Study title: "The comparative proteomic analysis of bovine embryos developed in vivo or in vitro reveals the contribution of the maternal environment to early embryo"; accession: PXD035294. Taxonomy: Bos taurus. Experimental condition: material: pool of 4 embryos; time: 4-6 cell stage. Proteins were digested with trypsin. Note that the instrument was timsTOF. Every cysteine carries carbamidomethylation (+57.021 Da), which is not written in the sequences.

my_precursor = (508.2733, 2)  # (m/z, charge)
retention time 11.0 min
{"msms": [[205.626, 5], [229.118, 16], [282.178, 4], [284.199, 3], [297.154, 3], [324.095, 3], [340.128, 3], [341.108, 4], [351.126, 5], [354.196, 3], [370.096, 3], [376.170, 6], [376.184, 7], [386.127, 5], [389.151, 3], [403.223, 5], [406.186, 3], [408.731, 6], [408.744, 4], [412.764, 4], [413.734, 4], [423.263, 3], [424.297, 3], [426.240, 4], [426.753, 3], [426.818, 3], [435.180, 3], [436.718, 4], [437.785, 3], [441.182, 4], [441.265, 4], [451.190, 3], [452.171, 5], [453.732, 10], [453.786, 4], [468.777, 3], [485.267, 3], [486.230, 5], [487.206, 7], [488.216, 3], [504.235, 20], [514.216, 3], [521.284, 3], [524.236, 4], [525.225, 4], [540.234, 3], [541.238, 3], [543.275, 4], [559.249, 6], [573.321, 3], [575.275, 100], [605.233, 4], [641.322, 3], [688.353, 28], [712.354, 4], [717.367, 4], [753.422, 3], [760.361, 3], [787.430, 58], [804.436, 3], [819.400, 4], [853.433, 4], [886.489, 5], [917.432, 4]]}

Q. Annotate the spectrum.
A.
376.184 y3
504.235 y4
575.275 y5
688.353 y6
787.430 y7
886.489 y8
229.118 b2
441.265 b4
486.230 y4-H2O
487.206 y4-NH3
423.263 b4-H2O

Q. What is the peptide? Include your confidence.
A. EVVIAQNDK - 99%

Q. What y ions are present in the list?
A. y3, y4, y5, y6, y7 and y8.